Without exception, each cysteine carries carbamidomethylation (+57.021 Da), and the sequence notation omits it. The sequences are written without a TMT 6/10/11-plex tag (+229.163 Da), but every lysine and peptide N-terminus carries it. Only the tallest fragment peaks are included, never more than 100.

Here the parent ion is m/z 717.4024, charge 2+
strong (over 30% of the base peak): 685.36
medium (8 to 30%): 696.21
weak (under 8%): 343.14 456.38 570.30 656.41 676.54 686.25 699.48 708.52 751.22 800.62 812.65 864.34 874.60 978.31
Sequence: unknown
Measured neutral mass: 1432.790 Da

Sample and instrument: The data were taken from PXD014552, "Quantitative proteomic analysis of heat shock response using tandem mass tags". This one is from Saccharomyces cerevisiae. Low-resolution MS/MS; allow 0.5 m/z on fragment masses.